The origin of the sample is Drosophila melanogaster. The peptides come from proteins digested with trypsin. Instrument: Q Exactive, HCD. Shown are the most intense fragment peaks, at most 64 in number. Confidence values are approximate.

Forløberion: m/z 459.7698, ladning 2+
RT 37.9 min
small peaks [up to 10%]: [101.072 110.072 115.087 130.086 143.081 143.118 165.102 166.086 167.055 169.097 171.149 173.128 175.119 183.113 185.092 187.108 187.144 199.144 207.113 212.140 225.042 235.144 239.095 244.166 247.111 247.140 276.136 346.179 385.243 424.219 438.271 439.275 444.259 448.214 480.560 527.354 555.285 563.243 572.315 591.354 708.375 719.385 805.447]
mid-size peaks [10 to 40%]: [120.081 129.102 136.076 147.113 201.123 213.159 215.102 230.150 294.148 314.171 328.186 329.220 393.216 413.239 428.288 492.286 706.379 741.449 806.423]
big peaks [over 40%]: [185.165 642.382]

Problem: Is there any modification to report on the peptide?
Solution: Reportable modification: yes; oxidation on M7.

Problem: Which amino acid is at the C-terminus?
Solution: K, that is, lysine.

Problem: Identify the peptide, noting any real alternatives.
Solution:
  IVDVVVM[+15.9949]K - 99%

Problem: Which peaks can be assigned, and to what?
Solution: 147.113 y1, 294.148 y2, 393.216 y3, 492.286 y4, 591.354 y5, 706.379 y6, 805.447 y7, 213.159 b2, 328.186 b3, 129.102 y1-H2O, 130.086 y1-NH3, 230.150 y2-CH4SO, 276.136 y2-H2O, 329.220 y3-CH4SO, 428.288 y4-CH4SO, 527.354 y5-CH4SO, 642.382 y6-CH4SO, 741.449 y7-CH4SO, 185.165 a2, 171.149 int. VV-CO, 187.108 int. VD-CO, 199.144 int. VV, 215.102 int. VD, 247.111 int. VM[+15.9949], 314.171 int. VDV, 346.179 int. VVM[+15.9949], 413.239 int. VDVV